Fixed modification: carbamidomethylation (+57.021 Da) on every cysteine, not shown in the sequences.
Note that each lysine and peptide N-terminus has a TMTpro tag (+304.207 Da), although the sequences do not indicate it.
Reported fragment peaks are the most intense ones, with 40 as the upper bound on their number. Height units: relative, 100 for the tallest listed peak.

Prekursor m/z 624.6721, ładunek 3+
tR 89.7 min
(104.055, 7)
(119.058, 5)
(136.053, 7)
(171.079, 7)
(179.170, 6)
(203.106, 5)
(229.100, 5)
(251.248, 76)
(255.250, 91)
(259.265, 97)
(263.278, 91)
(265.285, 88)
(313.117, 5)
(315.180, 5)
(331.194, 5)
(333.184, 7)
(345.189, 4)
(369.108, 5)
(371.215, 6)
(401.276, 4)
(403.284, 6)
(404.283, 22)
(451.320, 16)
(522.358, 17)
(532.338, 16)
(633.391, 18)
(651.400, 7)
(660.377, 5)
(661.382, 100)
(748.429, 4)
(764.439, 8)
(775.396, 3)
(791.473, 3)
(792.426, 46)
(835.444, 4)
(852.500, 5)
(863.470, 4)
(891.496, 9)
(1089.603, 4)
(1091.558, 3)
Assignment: VQEMVESNEAK (secure)
Modified residues: only the fixed ones
Molecular formula: C67[13C]14H136N16[15N]4O27S
Bond coverage: 8 of 10
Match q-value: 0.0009
Observed mass: 1870.994 Da
Annotated peaks: 104.055 -> imm(M) | 404.283 -> b1 | 451.320 -> y1 | 522.358 -> y2 | 532.338 -> b2 | 633.391 -> a3 | 651.400 -> y3 | 661.382 -> b3 | 775.396 -> b4-NH3 | 792.426 -> b4 | 835.444 -> y5-NH3 | 891.496 -> b5

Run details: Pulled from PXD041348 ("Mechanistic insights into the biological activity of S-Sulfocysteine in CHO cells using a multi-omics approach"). The sample was prepared from Cricetulus griseus. Experimental condition: run type: fraction series; strain: CHO-K1 GS; material: cells; extract: tryptic peptides, high pH reversed-phase fraction; fraction: fraction 1. The protease here was trypsin. Instrument: timsTOF Pro.